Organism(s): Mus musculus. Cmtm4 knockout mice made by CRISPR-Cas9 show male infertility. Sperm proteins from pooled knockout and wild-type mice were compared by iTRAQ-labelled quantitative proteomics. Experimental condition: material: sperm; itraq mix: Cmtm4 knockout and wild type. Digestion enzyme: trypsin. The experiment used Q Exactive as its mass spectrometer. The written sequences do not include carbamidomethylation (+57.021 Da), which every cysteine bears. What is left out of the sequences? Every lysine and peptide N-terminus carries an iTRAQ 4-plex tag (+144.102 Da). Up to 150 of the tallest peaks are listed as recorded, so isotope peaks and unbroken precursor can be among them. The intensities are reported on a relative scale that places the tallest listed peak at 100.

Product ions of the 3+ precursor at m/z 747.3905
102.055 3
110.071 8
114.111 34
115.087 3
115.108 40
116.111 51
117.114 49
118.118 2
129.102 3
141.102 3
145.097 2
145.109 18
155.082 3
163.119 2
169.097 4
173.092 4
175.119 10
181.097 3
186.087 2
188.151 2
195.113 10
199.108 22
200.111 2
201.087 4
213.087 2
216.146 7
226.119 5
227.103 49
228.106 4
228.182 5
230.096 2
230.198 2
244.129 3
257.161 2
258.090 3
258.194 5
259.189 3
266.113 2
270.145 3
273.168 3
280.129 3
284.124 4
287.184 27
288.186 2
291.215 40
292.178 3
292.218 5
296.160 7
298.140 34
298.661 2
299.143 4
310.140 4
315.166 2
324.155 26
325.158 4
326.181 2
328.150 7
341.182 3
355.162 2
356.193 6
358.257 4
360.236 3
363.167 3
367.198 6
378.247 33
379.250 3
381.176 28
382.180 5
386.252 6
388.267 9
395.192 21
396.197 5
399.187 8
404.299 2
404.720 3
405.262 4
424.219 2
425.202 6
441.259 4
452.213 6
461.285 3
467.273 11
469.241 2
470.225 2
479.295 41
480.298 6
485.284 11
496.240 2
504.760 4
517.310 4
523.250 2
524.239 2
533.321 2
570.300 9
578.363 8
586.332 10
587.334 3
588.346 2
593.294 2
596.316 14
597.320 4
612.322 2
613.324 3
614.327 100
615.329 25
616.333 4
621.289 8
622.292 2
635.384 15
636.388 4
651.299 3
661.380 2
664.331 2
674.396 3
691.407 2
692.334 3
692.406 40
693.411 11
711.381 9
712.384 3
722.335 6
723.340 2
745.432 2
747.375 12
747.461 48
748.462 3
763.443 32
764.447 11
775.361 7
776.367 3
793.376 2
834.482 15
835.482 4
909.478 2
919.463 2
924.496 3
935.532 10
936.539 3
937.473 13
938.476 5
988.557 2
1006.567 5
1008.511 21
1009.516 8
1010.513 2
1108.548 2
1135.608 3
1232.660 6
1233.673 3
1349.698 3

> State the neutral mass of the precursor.
That works out to 2239.150 Da: (m/z − 1.00728) × 3.

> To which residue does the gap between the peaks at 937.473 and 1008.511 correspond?
Taking the difference yields 71.038, in agreement with alanine (A), residue mass 71.037.

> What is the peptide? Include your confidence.
AAPTEPPEAPEATAAGGVTSK (almost certain)

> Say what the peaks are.
102.06: Imm-E, 114.11: reporter, 115.11: reporter, 116.11: reporter, 117.11: reporter, 118.12: reporter+i, 141.10: internal AP-CO, 145.10: internal AT-CO, 145.11: tag ion, 155.08: internal AT-H2O, 169.10: internal AP, 173.09: internal AT, 181.10: internal PT-H2O, 186.09: internal AGG, 188.15: a1, 195.11: internal PP, 199.11: internal PT, 200.11: internal PT+i, 201.09: internal EA, 216.15: b1, 226.12: internal ATA-H2O, 227.10: internal EP, 228.11: internal EP+i, 244.13: internal ATA, 259.19: a2, 270.15: internal APT, 280.13: internal PEA-H2O, 287.18: b2, 288.19: b2+i, 291.22: y1, 292.22: y1+i, 298.14: internal PEA, 299.14: internal PEA+i, 310.14: internal PTE-H2O, 315.17: internal ATAA, 324.16: internal EPP, 325.16: internal EPP+i, 328.15: internal PTE, 360.24: y2-H2O, 378.25: y2, 379.25: y2+i, 395.19: internal PPEA, 396.20: internal PPEA+i, 399.19: internal APTE, 425.20: internal PTEP, 461.29: y3-H2O, 467.27: b4-H2O, 470.23: internal PEATA, 479.30: y3, 480.30: y3+i, 485.28: b4, 524.24: internal PEAPE, 578.36: y4, 586.33: a5, 587.33: a5+i, 596.32: b5-H2O, 597.32: b5-H2O+i, 614.33: b5, 615.33: b5+i, 616.33: b5+2i, 621.29: internal PPEAPE, 622.29: internal PPEAPE+i, 635.38: y5, 636.39: y5+i, 651.30: internal PTEPPE, 674.40: y6-H2O, 692.41: y6, 693.41: y6+i, 711.38: b6, 712.38: b6+i, 745.43: y7-H2O, 763.44: y7, 764.45: y7+i, 834.48: y8, 835.48: y8+i, 909.48: a8, 919.46: b8-H2O, 935.53: y9, 936.54: y9+i, 937.47: b8, 938.48: b8+i, 988.56: y10-H2O, 1006.57: y10, 1008.51: b9, 1009.52: b9+i, 1010.51: b9+2i, 1135.61: y11, 1232.66: y12, 1233.67: y12+i

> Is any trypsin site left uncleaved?
No missed sites.

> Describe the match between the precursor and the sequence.
The error is -3.5 ppm relative to the theoretical m/z of 747.3931.